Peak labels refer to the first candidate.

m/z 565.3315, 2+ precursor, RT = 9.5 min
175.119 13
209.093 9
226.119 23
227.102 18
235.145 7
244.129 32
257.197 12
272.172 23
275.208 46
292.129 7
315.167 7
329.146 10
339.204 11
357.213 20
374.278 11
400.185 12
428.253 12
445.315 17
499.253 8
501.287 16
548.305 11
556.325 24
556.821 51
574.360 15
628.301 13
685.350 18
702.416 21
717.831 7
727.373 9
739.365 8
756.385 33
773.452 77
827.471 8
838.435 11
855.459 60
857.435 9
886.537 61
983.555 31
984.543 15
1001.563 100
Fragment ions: 275.208 is y2, 374.278 is y3, 445.315 is y4, 574.360 is y5, 702.416 is y6, 773.452 is y7, 886.537 is y8, 1001.563 is y9, 501.287 is y9^2, 244.129 is b2, 357.213 is b3, 428.253 is b4, 685.350 is b6, 756.385 is b7, 855.459 is b8, 983.555 is b9, 257.197 is y2-18, 984.543 is y9-17, 226.119 is b2-18, 227.102 is b2-17, 339.204 is b3-18, 739.365 is b7-17, 838.435 is b8-17, 556.325 is parent-18^2, 556.821 is parent-17^2, 329.146 is AQE internal, 400.185 is AQEA internal
Candidate: KDIAQEAVKK
Match probability: 99%
Calculated mass: 1128.6503 Da
Precursor error: -1.6 ppm
Explained intensity: 85%
Cleavages seen: 9 of 9
Order taken from the database: none

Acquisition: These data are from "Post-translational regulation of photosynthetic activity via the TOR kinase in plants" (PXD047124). Origin (species): Nicotiana benthamiana. Sample details: material: leaf; treatment: vehicle (DMSO). The proteins had been digested by trypsin. How were the spectra acquired? On Q Exactive, using HCD.